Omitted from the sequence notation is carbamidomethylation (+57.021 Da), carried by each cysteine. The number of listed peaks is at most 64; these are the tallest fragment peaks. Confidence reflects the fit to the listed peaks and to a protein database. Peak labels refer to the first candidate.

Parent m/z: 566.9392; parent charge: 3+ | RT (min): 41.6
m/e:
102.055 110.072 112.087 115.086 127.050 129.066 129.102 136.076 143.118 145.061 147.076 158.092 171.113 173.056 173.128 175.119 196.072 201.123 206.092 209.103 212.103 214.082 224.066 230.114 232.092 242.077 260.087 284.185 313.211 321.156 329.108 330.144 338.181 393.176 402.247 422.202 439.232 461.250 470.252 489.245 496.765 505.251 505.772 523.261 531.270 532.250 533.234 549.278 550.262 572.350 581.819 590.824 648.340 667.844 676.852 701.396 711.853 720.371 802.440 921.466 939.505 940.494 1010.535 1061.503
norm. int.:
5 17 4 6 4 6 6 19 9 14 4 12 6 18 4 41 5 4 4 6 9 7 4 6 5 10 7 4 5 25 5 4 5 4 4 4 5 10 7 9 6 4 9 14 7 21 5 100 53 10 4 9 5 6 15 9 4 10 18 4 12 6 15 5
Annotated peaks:
175.119	y1+
402.247	y3+
572.350	y5+
701.396	y6+
802.440	y7+
939.505	y8+
470.252	y8++
1010.535	y9+
505.772	y9++
590.824	y11++
648.340	y12++
676.852	y13++
720.371	y14++
173.056	b2+
260.087	b3+
158.092	y1-NH3+
461.250	y8-H2O++
496.765	y9-H2O++
581.819	y11-H2O++
667.844	y13-H2O++
711.853	y14-NH3++
242.077	b3-H2O+
329.108	b4-H2O+
145.061	a2+
232.092	a3+
143.118	internal GI-CO
171.113	internal GI
209.103	internal AH
102.055	E immonium
110.072	H immonium
112.087	R-NH3 immonium
Proposed peptide: N[+0.9840]GSSGDGIAHTEGILNR
Confidence in the match: confident, 98%
Mods: deamidation on N1
Molecular formula: C68H111N23O28
Monoisotopic mass: 1697.7969 Da
Mass error: -0.7 ppm
Cleavages seen: 12 of 16
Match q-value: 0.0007

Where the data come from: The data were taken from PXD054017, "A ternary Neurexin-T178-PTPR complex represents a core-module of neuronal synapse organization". The study's record names Mus musculus and Rattus norvegicus. Digestion: trypsin.